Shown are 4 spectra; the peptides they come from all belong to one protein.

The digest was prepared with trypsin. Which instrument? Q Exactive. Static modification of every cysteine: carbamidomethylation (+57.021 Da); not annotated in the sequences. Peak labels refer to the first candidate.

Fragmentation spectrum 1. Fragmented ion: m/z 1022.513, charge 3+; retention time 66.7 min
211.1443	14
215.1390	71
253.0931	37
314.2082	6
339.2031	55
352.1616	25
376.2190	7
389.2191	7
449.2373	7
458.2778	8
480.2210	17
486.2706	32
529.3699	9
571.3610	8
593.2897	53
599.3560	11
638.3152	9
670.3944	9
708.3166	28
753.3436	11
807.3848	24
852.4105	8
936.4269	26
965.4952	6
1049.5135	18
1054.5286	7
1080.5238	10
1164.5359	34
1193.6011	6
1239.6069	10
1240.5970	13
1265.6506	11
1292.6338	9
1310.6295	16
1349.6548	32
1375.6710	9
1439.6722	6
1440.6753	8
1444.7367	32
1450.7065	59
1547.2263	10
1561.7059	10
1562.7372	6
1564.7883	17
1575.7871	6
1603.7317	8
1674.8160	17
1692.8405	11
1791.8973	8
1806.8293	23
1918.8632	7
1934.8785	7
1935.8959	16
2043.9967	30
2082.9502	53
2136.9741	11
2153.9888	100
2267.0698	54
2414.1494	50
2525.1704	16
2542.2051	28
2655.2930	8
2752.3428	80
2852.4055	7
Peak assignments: 211.1443: internal PL; 215.1390: b2; 314.2082: b3; 339.2031: internal PLQ; 389.2191: internal LQF; 449.2373: y4; 486.2706: internal PLQF; 593.2897: y6; 599.3560: internal PLQFI; 670.3944: internal PLQFIA; 708.3166: y7; 807.3848: y8; 936.4269: y9; 1049.5135: y10; 1164.5359: y11; 1265.6506: b23 2+; 1292.6338: y12; 1349.6548: y13; 1450.7065: y14; 1918.8632: y18-NH3; 1935.8959: y18; 2082.9502: y19; 2136.9741: y20-NH3; 2153.9888: y20; 2267.0698: y21; 2414.1494: y22; 2525.1704: y23-NH3; 2542.2051: y23; 2655.2930: y24; 2752.3428: y25
Shortlist:
- TIVPLQFIAFENNQTGKDIEVDGSSSQK (prob. 0.90)
Probably mixed in: DHVQLGEALDIVDFDAGTK (2+, m/z 1022.00): 253.0931: b2; 352.1616: b3; 376.2190: y4; 480.2210: b4; 638.3152: y6; 753.3436: y7; 852.4105: y8; 965.4952: y9; 1080.5238: y10; 1193.6011: y11

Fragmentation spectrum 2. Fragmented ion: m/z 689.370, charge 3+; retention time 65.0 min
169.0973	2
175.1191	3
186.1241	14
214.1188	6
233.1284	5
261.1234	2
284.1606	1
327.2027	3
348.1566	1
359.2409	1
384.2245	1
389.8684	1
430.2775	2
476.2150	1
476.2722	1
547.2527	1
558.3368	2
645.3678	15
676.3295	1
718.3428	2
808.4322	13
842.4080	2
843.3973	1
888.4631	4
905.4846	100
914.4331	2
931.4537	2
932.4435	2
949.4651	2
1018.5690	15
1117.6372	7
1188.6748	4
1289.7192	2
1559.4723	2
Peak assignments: 175.1191: y1; 186.1241: a2; 214.1188: b2; 233.1284: internal PY-CO; 261.1234: internal PY; 327.2027: b3; 348.1566: internal PYS; 359.2409: y3; 384.2245: b4; 430.2775: y4; 476.2150: internal PYSQ; 547.2527: internal PYSQA; 558.3368: y5; 645.3678: y6; 676.3295: b6; 808.4322: y7; 888.4631: y8-NH3; 905.4846: y8; 931.4537: b9-H2O; 932.4435: b9-NH3; 949.4651: b9; 1018.5690: y9; 1117.6372: y10; 1188.6748: y11; 1289.7192: y12
Shortlist:
- NVLGYETTAVLPYSQALAR (prob. 0.99)

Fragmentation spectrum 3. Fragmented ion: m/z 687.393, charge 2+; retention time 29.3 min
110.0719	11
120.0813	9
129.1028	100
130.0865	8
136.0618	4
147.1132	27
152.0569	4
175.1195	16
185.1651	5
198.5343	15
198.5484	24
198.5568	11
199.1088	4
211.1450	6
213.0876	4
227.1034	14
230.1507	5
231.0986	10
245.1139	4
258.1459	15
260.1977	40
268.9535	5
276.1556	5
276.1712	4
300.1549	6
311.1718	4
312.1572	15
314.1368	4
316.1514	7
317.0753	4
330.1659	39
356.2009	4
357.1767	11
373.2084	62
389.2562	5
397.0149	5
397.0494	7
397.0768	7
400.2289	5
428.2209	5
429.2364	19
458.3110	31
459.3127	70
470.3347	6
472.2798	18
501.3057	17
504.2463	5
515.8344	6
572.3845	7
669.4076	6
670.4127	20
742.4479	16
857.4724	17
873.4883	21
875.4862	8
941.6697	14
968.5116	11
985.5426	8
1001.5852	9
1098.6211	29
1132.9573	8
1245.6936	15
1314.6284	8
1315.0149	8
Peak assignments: 120.0813: imm. F; 129.1028: y1-H2O; 130.0865: y1-NH3; 147.1132: y1; 258.1459: y2-H2O; 276.1556: y2; 276.1712: b2; 357.1767: internal LQD; 373.2084: y3; 389.2562: b3; 429.2364: y8 2+; 501.3057: y4; 504.2463: internal FLQD; 742.4479: y7; 857.4724: y8; 873.4883: b8; 968.5116: y9-NH3; 985.5426: y9; 1001.5852: b9; 1098.6211: b10; 1245.6936: y11
Shortlist:
- KFLQDAGLKPEK (prob. 0.99)

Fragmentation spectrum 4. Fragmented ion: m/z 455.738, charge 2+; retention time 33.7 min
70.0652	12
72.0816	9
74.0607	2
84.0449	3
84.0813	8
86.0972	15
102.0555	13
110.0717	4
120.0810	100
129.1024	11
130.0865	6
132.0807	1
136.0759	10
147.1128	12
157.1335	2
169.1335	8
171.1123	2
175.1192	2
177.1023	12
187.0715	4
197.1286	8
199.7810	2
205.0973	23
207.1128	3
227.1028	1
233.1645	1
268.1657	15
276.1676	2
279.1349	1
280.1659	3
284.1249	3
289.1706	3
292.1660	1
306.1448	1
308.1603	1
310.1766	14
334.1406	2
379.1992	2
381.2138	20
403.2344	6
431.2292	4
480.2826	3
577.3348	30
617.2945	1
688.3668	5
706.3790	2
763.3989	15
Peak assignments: 70.0652: imm. P; 72.0816: imm. V; 84.0449: imm. E-H2O; 84.0813: imm. K-NH3; 102.0555: imm. E; 120.0810: imm. F; 129.1024: y1-H2O; 130.0865: y1-NH3; 136.0759: imm. Y; 147.1128: y1; 169.1335: internal PV-CO; 171.1123: internal VA; 177.1023: a2; 187.0715: internal GE; 197.1286: internal PV; 205.0973: b2; 227.1028: internal EP; 268.1657: internal PVA; 284.1249: internal GEP; 289.1706: y5 2+; 292.1660: y2-H2O; 306.1448: a3; 310.1766: y2; 334.1406: b3; 381.2138: y3; 431.2292: internal PVAY; 480.2826: y4; 577.3348: y5; 688.3668: y6-H2O; 706.3790: y6; 763.3989: y7
Shortlist:
- FGEPVAYK (prob. 0.99)

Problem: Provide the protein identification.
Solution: Glucose-6-phosphate isomerase (pgi, A0A0B7H033, Treponema phagedenis).

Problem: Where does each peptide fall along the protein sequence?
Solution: KFLQDAGLKPEK (226-237), NVLGYETTAVLPYSQALAR (325-343), FGEPVAYK (363-370), TIVPLQFIAFENNQTGKDIEVDGSSSQK (396-423).

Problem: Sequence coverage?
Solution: Together they cover 67 out of 525 residues (13%).